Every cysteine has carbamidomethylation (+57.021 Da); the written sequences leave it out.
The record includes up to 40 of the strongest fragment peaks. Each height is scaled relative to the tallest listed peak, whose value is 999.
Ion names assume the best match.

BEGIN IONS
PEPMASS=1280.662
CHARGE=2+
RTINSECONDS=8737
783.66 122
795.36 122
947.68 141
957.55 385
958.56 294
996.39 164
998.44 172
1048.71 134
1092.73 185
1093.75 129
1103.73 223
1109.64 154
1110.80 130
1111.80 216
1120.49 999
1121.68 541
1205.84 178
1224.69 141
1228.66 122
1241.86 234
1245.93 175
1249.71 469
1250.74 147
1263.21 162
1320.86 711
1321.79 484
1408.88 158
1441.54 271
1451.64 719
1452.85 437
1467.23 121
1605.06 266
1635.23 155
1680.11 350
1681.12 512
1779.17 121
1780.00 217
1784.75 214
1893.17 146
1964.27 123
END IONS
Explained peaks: 957.55 y(8), 1120.49 y(9) +Y, 1249.71 y(10) +E, 1320.86 y(11) +A, 1451.64 y(12) +M, 1680.11 y(14) +DL, 996.39 b(9), 1109.64 b(10) +L, 1092.73 b(10)-NH3, 958.56 y(8) isotope, 1093.75 b(10)-NH3 isotope, 1110.80 b(10) isotope, 1121.68 y(9) isotope, 1250.74 y(10) isotope, 1321.79 y(11) isotope
Rank 1: IEIQNALVDLMAEYPFQEISTK(+8.01)
Confidence: 0.90
Matched intensity: 55%
Observed mass: 2559.309 Da
Residues the ladder does not order: I1-V8, P15-K22

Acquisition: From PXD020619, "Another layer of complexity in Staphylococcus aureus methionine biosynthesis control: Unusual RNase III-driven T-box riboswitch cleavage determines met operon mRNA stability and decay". Material from Staphylococcus aureus subsp. aureus str. Newman was analysed. The protease used was trypsin. The experiment used CID for fragmentation. Fragments were measured at unit resolution, so match them within 0.5 m/z.